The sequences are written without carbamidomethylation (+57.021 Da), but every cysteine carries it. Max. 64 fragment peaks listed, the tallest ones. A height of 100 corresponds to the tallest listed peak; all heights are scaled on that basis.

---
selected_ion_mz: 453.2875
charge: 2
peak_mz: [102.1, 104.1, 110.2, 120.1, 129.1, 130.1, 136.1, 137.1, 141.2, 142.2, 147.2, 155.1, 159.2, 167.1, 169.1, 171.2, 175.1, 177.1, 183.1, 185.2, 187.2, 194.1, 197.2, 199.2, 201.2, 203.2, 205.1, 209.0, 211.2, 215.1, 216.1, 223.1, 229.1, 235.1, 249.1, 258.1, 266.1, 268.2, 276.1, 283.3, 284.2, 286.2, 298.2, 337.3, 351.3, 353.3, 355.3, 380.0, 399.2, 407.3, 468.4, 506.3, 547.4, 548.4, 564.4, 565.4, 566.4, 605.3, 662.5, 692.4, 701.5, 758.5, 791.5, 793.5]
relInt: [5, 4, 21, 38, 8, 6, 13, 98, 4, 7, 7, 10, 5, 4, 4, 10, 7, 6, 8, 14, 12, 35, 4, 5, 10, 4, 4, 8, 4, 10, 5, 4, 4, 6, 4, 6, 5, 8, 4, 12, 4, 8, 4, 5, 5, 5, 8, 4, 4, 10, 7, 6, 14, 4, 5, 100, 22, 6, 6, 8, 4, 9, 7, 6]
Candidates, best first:
* FGK(+8)PLGIR(+10), 99%
Modifications: a heavy SILAC label on K3 and a heavy SILAC label on R8 | Monoisotopic mass: 904.5613 Da | Error: -1.0 ppm | Share of listed intensity explained: 33% | Cleavages seen: 7 of 7 | Protein's organism: Homo sapiens | Observed mass: 904.560 Da | Stretches of unproven order: none
Peak assignments: y1 at 185.2; y2 at 298.2; y3 at 355.3; y4 at 468.4; y5 at 565.4; y5(2+) at 283.3; y6 at 701.5; y6(2+) at 351.3; y7 at 758.5; b2 at 205.1; y1-H2O at 167.1; y3-H2O at 337.3; y5-H2O at 547.4; b2-H2O at 187.2; a2 at 177.1; y5 isotope at 566.4

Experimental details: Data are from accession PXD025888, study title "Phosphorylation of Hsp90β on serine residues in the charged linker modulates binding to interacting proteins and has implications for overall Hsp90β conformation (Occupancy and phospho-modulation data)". Organism(s): Homo sapiens. Data were collected on Orbitrap Fusion. MS2 resolution: low (0.5 m/z tolerance).